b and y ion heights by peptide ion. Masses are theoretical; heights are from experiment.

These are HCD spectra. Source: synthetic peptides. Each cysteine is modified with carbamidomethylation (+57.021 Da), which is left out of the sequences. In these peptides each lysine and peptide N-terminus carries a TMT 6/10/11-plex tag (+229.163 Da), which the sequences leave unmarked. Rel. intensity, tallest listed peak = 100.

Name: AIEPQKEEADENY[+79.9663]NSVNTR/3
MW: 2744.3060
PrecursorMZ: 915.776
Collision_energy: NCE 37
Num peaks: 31
175.119 36 y1
276.167 20 y2
301.207 66 b1
390.210 24 y3
414.291 48 b2
489.278 11 y4
543.334 100 b3
563.355 23 b6(2+)
576.310 15 y5
627.877 31 b7(2+)
640.387 3 b4
690.353 10 y6
692.398 45 b8(2+)
727.916 19 b9(2+)
768.445 9 b5
785.430 81 b10(2+)
849.951 21 b11(2+)
906.973 20 b12(2+)
933.383 6 y7
989.441 6 y14(2+)
1047.426 11 y8
1085.509 7 b14(2+)
1101.997 27 y16(2+)
1129.025 4 b15(2+)
1166.518 3 y17(2+)
1176.468 16 y9
1223.060 3 y18(2+)
1286.104 12 b18(2+)
1291.495 9 y10
1362.532 12 y11
1491.575 3 y12

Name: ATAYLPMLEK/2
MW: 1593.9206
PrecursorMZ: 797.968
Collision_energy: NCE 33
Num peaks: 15
301.207 24 b1
376.276 33 y1
402.255 17 b2
473.292 25 b3
505.318 8 y2
618.402 9 y3
636.355 65 b4
749.440 74 b5
846.492 100 b6
959.580 18 y6
977.533 5 b7
1122.643 14 y7
1193.680 8 y8
1219.659 6 b9
1294.728 10 y9

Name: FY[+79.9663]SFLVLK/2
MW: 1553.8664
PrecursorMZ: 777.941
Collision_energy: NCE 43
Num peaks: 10
376.276 100 y1
377.239 42 b1
489.360 53 y2
588.428 39 y3
620.268 11 b2
701.512 10 y4
707.300 21 b3
854.369 42 b4
967.453 34 b5
1066.521 22 b6

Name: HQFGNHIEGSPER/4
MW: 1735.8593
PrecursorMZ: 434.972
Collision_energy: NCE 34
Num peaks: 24
175.119 50 y1
184.118 15 b1(2+)
201.111 7 y3(2+)
248.147 23 b2(2+)
304.162 8 y2
317.498 10 b6(3+)
321.682 4 b3(2+)
350.192 11 b4(2+)
367.229 66 b1
401.214 30 y3
407.214 28 b5(2+)
417.214 4 b9(3+)
462.730 15 y8(2+)
475.743 42 b6(2+)
488.246 10 y4
495.288 25 b2
545.268 75 y5
548.263 7 y10(2+)
621.797 8 y11(2+)
642.356 9 b3
674.310 100 y6
699.378 8 b4
787.394 19 y7
813.421 42 b5

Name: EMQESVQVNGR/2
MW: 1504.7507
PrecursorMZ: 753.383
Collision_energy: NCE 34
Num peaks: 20
175.119 33 y1
232.140 14 y2
346.183 21 y3
359.213 100 b1
445.252 19 y4
490.253 43 b2
573.310 19 y5
618.312 42 b3
672.379 11 y6
747.354 72 b4
759.411 65 y7
834.386 60 b5
888.453 31 y8
933.455 48 b6
1016.512 34 y9
1061.513 58 b7
1147.552 70 y10
1160.582 23 b8
1274.625 8 b9
1331.646 16 b10

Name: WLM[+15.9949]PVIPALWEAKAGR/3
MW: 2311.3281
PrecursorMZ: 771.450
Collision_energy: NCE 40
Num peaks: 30
175.119 17 y1
232.140 4 y2
303.178 6 y3
330.721 1 y4(2+)
366.240 14 y5(2+)
416.250 60 b1
430.761 1 y6(2+)
523.801 7 y7(2+)
529.334 76 b2
580.343 7 y8(2+)
615.861 3 y9(2+)
660.435 5 y4
664.388 53 y10(2+)
676.369 56 b3
720.930 8 y11(2+)
731.473 20 y5
770.464 1 y12(2+)
818.990 14 y13(2+)
860.515 22 y6
872.490 13 b5
985.574 7 b6
1046.594 37 y7
1069.615 1 b15(2+)
1153.664 7 b8
1159.678 12 y8
1230.716 12 y9
1327.768 100 y10
1440.852 9 y11
1539.921 2 y12
1636.974 9 y13

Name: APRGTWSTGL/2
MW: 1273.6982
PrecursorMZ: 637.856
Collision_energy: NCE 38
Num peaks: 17
132.102 41 y1
189.123 91 y2
290.171 36 y3
301.207 100 b1
356.719 18 b5(2+)
377.203 14 y4
449.758 23 b6(2+)
493.274 45 b7(2+)
543.798 50 b8(2+)
554.361 9 b3
572.309 86 b9(2+)
712.430 9 b5
898.510 9 b6
974.505 68 y9
985.542 14 b7
1086.589 5 b8
1143.611 5 b9